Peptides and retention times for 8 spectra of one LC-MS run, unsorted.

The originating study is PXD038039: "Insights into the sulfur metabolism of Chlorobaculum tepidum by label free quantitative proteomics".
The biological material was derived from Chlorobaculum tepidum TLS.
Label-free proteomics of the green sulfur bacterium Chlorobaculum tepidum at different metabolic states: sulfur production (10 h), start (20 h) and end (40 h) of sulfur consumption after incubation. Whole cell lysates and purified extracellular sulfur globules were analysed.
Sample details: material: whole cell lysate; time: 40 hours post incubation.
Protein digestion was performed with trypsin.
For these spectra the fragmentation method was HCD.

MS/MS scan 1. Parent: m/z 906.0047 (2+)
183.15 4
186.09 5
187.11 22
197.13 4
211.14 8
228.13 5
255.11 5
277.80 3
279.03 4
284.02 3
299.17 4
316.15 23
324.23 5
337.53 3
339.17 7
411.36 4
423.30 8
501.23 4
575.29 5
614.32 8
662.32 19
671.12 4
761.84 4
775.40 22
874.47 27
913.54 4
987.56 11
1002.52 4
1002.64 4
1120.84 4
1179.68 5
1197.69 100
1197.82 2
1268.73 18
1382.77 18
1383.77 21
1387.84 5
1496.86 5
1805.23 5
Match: SVELNAPLIVISQSGGAR
Probability correct: 99%
Close rivals: none
Ions assigned:
183.15: internal PL-CO
186.09: internal NA
187.11: b2
211.14: internal PL
228.13: internal LN
299.17: internal LNA
316.15: b3
324.23: internal PLI
423.30: internal PLIV
575.29: y6
614.32: b6
662.32: y7
775.40: y8
874.47: y9
987.56: y10
1179.68: y12-H2O
1197.69: y12
1268.73: y13
1382.77: y14
1383.77: y14 isotope
tR = 144.6 min

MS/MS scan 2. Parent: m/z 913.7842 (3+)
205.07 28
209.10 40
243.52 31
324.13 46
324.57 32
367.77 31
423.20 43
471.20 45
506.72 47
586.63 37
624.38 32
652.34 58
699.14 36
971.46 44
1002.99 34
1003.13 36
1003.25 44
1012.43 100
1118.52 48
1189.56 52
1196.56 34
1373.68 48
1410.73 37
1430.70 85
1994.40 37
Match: HADVPYEEALALGALAFFGDKYADR
Probability correct: 99%
Close rivals: none
Ions assigned:
209.10: b2
324.13: b3
423.20: b4
471.20: b8++
506.72: b9++
652.34: y5
971.46: y8
1012.43: b9
1118.52: y9
1189.56: y10
1196.56: b11
1373.68: y12
1430.70: y13
tR = 183.7 min

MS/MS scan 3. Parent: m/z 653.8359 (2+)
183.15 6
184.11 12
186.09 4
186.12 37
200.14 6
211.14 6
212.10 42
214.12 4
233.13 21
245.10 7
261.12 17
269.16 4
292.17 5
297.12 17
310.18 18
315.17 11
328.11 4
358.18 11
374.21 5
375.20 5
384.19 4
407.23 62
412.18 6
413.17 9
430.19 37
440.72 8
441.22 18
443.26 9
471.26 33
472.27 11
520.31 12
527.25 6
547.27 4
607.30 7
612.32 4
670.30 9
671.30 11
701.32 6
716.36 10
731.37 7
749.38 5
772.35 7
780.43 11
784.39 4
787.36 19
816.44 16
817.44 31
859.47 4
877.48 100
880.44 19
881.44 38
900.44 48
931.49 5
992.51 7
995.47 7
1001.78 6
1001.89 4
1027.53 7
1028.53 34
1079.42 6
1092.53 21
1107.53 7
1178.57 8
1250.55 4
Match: KADDPPYLPYK
Probability correct: 99%
Close rivals: none
Ions assigned:
200.14: b2
292.17: y2-H2O
310.18: y2
315.17: b3
328.11: internal DDP
358.18: internal PPY
374.21: internal PYL
407.23: y3
412.18: b4-H2O
413.17: b4-NH3
430.19: b4
471.26: internal PPYL
520.31: y4
527.25: b5
731.37: internal PPYLPY
780.43: y6
787.36: b7
877.48: y7
900.44: b8
992.51: y8
1107.53: y9
1178.57: y10
tR = 80.7 min

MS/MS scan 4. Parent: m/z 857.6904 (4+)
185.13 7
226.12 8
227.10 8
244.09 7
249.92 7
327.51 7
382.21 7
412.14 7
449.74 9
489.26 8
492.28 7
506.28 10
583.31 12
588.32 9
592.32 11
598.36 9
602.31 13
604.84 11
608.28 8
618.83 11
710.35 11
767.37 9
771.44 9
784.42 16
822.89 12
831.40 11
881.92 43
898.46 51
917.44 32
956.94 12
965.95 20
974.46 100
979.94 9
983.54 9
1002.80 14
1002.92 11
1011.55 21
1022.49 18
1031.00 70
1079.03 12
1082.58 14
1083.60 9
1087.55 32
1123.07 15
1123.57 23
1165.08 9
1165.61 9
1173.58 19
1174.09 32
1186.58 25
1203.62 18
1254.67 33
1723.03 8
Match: KLAGDIGENLATAILNATQNSEPEIFEQRER
Probability correct: 99%
Close rivals: none
Ions assigned:
185.13: internal LA
227.10: internal EP
244.09: internal EN
449.74: b9++
489.26: y7++
506.28: b10++
583.31: b12-H2O++
588.32: y4
592.32: b12++
598.36: b6
602.31: y9++
618.83: b13-H2O++
710.35: y11++
767.37: y12++
784.42: b8
822.89: y13-NH3++
831.40: y13++
881.92: y14++
898.46: b9
917.44: y15++
965.95: y16-NH3++
974.46: y16++
1011.55: b10
1022.49: y17-NH3++
1031.00: y17++
1079.03: y18-NH3++
1082.58: b11
1087.55: y18++
1123.07: y19++
1123.57: y19++ isotope
1165.08: y20-NH3++
1173.58: y20++
1174.09: y20++ isotope
1186.58: y9-NH3
1203.62: y9
1254.67: b13
tR = 179.8 min

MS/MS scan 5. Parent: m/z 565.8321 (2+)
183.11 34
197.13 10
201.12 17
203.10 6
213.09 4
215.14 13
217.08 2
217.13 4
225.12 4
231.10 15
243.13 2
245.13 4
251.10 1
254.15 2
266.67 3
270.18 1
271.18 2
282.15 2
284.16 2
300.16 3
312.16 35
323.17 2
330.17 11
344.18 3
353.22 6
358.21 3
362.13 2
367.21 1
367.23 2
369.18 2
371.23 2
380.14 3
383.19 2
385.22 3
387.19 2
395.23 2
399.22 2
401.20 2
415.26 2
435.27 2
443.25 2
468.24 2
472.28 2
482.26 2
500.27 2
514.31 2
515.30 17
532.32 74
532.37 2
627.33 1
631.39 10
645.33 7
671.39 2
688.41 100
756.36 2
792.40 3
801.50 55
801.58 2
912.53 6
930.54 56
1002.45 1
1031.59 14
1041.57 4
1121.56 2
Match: VTEIGVPFLR
Probability correct: 99%
Close rivals: none
Ions assigned:
183.11: b2-H2O
197.13: internal VP
201.12: b2
203.10: internal TE-CO
213.09: internal TE-H2O
217.13: internal PF-CO
231.10: internal TE
245.13: internal PF
254.15: internal GVP
270.18: internal IGV
271.18: y2-NH3
312.16: b3-H2O
330.17: b3
344.18: internal TEI
358.21: internal PFL
367.23: internal IGVP
399.22: internal EIGV
401.20: internal TEIG
415.26: a4
435.27: y3
443.25: b4
472.28: a5
482.26: b5-H2O
500.27: b5
515.30: y4-NH3
532.32: y4
631.39: y5
671.39: y6-NH3
688.41: y6
801.50: y7
912.53: y8-H2O
930.54: y8
1031.59: y9
Probably co-isolated: EIGIYSEIFPYHTK [z=3] - b2 243.13, b3 300.16, y3 385.22, y5 645.33, y6 792.40, y9 1121.56
tR = 138.9 min

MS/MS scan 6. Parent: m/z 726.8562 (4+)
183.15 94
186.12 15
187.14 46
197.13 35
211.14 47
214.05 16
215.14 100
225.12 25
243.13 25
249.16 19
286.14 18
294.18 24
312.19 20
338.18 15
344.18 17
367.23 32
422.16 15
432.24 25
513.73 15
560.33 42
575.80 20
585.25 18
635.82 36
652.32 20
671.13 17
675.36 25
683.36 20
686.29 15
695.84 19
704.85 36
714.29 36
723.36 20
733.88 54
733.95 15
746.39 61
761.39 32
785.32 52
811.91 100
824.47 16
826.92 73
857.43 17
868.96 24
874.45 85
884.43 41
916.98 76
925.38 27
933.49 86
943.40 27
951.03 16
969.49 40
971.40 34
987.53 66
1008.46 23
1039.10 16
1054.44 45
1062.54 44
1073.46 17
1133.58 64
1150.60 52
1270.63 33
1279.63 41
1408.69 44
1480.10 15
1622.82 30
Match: TM[Oxidation]QAHEAWTPITLEEYLQADKWAR
Probability correct: 99%
Close rivals: none
Ions assigned:
183.15: internal PI-CO
187.14: internal IT-CO
197.13: internal IT-H2O
211.14: internal PI
215.14: internal IT
294.18: internal TPI-H2O
312.19: internal TPI
338.18: y5++
344.18: internal TLE
422.16: internal EEY
432.24: y3
560.33: y4
575.80: y9++
585.25: b5
675.36: y5
683.36: internal PITLEE
695.84: y11-H2O++
704.85: y11++
714.29: b6
746.39: y6
761.39: y12++
785.32: b7
811.91: y13++
857.43: y7-NH3
874.45: y7
916.98: y15++
943.40: a8
971.40: b8
987.53: y8
1008.46: b9-CH4SO
1054.44: b9-H2O
1133.58: y9-NH3
1150.60: y9
1279.63: y10
1408.69: y11
1622.82: y13
Probably co-isolated: ELGIDWPVHAEPLAWQYR [z=3] - b2 243.13, y4 652.32, y5 723.36, y7 933.49, y8 1062.54, y10 1270.63
tR = 164.2 min

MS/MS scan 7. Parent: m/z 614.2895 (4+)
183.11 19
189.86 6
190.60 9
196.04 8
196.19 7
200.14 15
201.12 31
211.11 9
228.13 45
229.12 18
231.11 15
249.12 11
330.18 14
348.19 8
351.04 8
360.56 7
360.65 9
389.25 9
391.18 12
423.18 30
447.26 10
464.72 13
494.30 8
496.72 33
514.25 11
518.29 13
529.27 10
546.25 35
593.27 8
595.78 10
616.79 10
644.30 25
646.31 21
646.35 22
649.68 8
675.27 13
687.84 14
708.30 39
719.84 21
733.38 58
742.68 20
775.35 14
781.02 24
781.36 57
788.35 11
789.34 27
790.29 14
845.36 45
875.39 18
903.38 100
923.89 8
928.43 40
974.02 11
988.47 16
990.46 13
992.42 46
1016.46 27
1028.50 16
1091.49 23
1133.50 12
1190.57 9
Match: IDSSRDDNIFTVVFHDEAM[Oxidation]AR
Probability correct: 99%
Close rivals: none
Ions assigned:
200.14: internal NI-CO
201.12: a2
211.11: b2-H2O
228.13: internal NI
229.12: b2
231.11: internal FT-H2O
249.12: internal FT
330.18: internal FTV-H2O
348.19: internal FTV
391.18: y7-CH4SO++
423.18: y7++
447.26: internal FTVV
464.72: y8-CH4SO++
496.72: y8++
514.25: y9-CH4SO++
529.27: y5-CH4SO
546.25: y9++
593.27: y5
595.78: y10++
644.30: y6-CH4SO
646.31: y11++
687.84: y12-CH4SO++
708.30: y6
719.84: y12++
742.68: y19+++
781.02: y20+++
781.36: y7-CH4SO
789.34: b7
845.36: y7
875.39: a8
903.38: b8
928.43: y8-CH4SO
988.47: a9
992.42: y8
1016.46: b9
1091.49: y9
tR = 148.1 min

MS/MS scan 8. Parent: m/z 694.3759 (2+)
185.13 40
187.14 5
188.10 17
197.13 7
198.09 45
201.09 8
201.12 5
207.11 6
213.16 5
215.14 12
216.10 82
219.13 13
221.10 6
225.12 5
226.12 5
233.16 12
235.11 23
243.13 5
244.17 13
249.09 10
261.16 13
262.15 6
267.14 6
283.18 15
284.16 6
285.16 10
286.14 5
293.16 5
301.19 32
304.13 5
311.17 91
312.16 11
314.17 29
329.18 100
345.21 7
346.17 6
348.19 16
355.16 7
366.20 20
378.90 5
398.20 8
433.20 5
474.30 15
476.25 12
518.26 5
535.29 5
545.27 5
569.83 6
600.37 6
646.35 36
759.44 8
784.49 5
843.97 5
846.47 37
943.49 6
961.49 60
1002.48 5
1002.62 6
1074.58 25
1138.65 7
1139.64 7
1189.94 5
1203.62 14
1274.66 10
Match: LAEIDSLGDLVSR
Probability correct: 99%
Close rivals: none
Ions assigned:
185.13: b2
262.15: y2
286.14: internal LGD
314.17: b3
474.30: y4
646.35: y6
759.44: y7
846.47: y8
943.49: y9-H2O
961.49: y9
1074.58: y10
1203.62: y11
1274.66: y12
tR = 133.2 min